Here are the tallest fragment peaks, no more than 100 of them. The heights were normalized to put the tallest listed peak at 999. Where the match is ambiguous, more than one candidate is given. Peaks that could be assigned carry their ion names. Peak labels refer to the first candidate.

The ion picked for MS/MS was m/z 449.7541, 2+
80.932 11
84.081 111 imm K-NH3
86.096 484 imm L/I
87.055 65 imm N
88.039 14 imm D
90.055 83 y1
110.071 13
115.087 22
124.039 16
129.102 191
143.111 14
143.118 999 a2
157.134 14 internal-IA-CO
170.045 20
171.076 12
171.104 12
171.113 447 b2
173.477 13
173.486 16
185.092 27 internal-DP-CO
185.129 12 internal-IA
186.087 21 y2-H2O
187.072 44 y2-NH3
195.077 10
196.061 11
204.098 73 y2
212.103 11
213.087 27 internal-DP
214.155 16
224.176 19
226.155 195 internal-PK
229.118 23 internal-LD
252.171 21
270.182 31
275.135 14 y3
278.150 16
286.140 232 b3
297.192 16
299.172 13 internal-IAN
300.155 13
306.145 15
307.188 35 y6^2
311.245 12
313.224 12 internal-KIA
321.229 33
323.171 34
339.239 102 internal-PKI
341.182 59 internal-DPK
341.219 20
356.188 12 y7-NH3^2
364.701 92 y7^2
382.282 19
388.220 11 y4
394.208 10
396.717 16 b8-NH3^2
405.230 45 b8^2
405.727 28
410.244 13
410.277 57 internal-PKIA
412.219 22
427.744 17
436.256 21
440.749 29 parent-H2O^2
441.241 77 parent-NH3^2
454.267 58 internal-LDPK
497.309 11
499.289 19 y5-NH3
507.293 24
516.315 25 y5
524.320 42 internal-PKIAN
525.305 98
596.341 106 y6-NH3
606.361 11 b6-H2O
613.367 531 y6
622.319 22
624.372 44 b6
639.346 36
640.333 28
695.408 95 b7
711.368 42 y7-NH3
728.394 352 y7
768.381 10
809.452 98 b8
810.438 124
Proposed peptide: GLDPKIANA, probability 99%
Modifications: none | Formula: C39H67N11O13 | Mass error: +1.9 ppm | Bonds covered: 7 of 8 | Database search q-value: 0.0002 | Protein's organism: Homo sapiens | Neutral mass: 897.494 Da | Order taken from the database: G1-L2

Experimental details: Sample origin: Homo sapiens. Conditions of this sample: run type: fraction series; strain: SK-N-MC expressing HLA-A*02:01; material: cells; health: Ewing sarcoma; treatment: interferon gamma; dose: 100 IU/mL; time: 24 h; extract: HLA class I peptides (bb7.2 immunoprecipitation); fraction: 2. Note that the peptides were measured with no protease digestion. Data were collected with HCD fragmentation on Orbitrap Fusion.